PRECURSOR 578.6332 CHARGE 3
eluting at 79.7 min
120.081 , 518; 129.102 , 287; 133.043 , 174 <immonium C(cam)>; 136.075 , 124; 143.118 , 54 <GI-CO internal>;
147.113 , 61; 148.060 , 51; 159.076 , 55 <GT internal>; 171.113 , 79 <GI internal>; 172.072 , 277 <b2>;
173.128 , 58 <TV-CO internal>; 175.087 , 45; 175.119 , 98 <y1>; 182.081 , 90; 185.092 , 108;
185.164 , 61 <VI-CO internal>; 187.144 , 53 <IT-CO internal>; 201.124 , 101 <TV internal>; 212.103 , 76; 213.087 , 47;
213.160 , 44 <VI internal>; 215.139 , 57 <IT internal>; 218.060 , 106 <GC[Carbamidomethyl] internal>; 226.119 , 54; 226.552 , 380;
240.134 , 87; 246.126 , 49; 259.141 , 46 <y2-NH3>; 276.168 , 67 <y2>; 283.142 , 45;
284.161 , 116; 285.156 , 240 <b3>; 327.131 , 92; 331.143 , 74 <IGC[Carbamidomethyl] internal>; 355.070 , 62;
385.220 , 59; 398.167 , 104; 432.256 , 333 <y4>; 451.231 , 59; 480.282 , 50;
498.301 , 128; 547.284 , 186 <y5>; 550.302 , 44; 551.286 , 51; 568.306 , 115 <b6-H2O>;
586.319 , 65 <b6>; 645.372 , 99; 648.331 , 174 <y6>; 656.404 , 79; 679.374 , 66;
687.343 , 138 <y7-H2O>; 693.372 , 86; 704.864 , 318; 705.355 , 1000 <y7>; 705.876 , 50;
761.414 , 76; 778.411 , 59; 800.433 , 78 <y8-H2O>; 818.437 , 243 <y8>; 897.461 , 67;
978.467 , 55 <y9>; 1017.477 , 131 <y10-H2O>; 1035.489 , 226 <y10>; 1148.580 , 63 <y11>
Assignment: NGITTVIGC[Carbamidomethyl]LGTDGVTR
Match confidence: near certain
Alternative assignments: none close
Mods: carbamidomethylation on C9
Elemental formula: C71H124N22O26S
Precursor mass error: -0.0 ppm
Cleavages seen: 12 of 16
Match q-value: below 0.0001
Protein's organism: Fervidobacterium pennivorans
Measured neutral mass: 1732.878 Da
Order not shown by the fragments: N1-G2, T4-V6, G14-V15

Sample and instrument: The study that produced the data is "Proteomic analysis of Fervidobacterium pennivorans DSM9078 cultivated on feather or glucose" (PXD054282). The sample material stems from Fervidobacterium pennivorans DSM 9078. Sample conditions: strain: DSM 9078; genome: CP003260. The digest was prepared with trypsin. Instrument of acquisition: Orbitrap Exploris 480.